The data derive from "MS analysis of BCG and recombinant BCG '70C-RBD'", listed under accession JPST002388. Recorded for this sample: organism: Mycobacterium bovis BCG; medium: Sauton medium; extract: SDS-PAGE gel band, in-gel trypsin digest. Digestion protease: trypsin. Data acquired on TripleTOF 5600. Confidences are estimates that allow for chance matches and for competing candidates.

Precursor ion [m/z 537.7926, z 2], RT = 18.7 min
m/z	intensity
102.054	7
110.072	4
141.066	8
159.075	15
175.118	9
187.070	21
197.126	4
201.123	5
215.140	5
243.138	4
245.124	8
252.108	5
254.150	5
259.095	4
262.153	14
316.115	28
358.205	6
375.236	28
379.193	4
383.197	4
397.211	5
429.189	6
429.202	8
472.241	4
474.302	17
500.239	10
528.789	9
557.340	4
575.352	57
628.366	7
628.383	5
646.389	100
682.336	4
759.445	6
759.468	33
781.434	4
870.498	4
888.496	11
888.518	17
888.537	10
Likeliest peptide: GEELATVLSR - very high, 99%
Molecular formula: C45H79N13O17
Precursor mass error: -1.0 ppm
Bond coverage: 8 of 9
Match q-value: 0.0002
Neutral mass: 1073.571 Da
Order taken from the database: G1-E2
Ion assignments:
- y6, 646.389
- y5, 575.352
- y7, 759.468
- b3, 316.115
- y3, 375.236
- b2, 187.070
- y4, 474.302
- y8, 888.518
- a2, 159.075
- y2, 262.153
- b5, 500.239
- precursor-H2O^2+, 528.789
- y1, 175.118
- b4, 429.202
- y2-NH3, 245.124
- imm E, 102.054
- y3-NH3, 358.205
- y6-H2O, 628.383
- int(EL-CO), 215.140
- int(TV), 201.123
- y5-H2O, 557.340
- int(EL), 243.138
- a5, 472.241
- y8-H2O, 870.498
- b7-H2O, 682.336
- int(EE), 259.095